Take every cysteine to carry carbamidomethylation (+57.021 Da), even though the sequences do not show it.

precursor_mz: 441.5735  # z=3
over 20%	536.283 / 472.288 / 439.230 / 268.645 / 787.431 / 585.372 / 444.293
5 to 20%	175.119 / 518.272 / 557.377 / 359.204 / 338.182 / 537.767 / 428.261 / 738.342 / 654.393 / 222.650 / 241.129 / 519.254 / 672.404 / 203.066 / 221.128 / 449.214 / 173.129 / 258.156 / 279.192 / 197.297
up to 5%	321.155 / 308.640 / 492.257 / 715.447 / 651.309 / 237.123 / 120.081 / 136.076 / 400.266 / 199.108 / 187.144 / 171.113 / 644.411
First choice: TRTLLSDPTYR (0.99)
Modified residues: none | Calculated mass: 1321.6990 Da | Precursor mass error: -0.3 ppm | Matched intensity: 84% | Protein match: Stress-induced-phosphoprotein 1 (STIP1, P31948) | Species: Homo sapiens | Stretches of unproven order: T1-R2
Fragment ions: imm. Y (136.076); int. PT-CO (171.113); y(1)+ (175.119); int. PT (199.108); int. SD (203.066); b(2)-NH3+ (241.129); b(2)+ (258.156); y(4)++ (268.645); y(2)-NH3+ (321.155); y(2)+ (338.182); b(3)+ (359.204); y(3)+ (439.230); a(4)+ (444.293); b(4)+ (472.288); y(4)-H2O+ (518.272); y(4)-NH3+ (519.254); y(4)+ (536.283); a(5)+ (557.377); b(5)+ (585.372); a(6)+ (644.411); y(5)+ (651.309); b(6)-H2O+ (654.393); b(6)+ (672.404); y(6)+ (738.342); b(7)+ (787.431)

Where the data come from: This one is from Homo sapiens. Recorded for this sample: strain: HEK293; material: cells; extract: total proteome; method: SILAC labelling; fraction: 10. Digestion of the proteins employed trypsin. Ions fragmented via HCD.